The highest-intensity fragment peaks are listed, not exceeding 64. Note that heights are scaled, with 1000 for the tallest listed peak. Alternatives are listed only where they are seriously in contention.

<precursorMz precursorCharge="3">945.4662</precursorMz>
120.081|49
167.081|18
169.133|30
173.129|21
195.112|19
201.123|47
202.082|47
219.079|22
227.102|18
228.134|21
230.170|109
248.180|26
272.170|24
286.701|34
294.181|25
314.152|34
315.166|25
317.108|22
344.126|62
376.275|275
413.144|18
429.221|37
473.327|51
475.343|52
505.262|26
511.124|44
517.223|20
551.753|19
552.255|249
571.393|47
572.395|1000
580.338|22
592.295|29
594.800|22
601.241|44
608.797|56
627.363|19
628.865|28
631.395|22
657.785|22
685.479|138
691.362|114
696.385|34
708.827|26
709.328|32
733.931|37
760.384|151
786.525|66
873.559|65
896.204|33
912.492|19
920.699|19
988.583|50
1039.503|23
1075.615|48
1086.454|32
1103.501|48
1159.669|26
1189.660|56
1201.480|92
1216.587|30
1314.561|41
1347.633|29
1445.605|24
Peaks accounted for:
mz,ion
173.129,internal SL-CO
201.123,internal SL
202.082,internal NS
219.079,internal MS
228.134,internal LN
230.170,intact tag
286.701,y3++
315.166,internal QSV
317.108,internal NSD
344.126,internal PMD
376.275,y1
475.343,y2
505.262,b2
511.124,internal S(ph)PMD
572.395,y3
592.295,b3
627.363,b4-CH4SO
685.479,y4
691.362,b4
760.384,b5-H3PO4
786.525,y5
873.559,y6
988.583,y7
1075.615,y8
1086.454,b7
1103.501,b8-H3PO4
1189.660,y9
1201.480,b8
1216.587,b9-H3PO4
1314.561,b9
1347.633,b10-H3PO4
1445.605,b10
Interpretation: (tmt)-M(ox)QSVS(ph)PMDIMSLNSDSTLPVK(tmt)
Match confidence: firm
Other possibilities: none
Formula: C111[13C]8H203N26[15N]2O42PS3
Calculated mass: 2833.3719 Da
Error: +1.7 ppm
Intensity explained: 71%
Backbone bonds with an ion: 16 of 20
Protein match: Protein cordon-bleu (cobl, E7F568)
Organism: Danio rerio
Neutral mass: 2833.377 Da
Residues whose order the peaks leave open: M1-Q2, S5-M7, S11-L12

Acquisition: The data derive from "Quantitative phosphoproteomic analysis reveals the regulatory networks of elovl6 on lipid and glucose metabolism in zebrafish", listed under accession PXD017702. Sample: Danio rerio. Enzyme used for proteolysis: trypsin. These are HCD spectra acquired on Q Exactive Plus.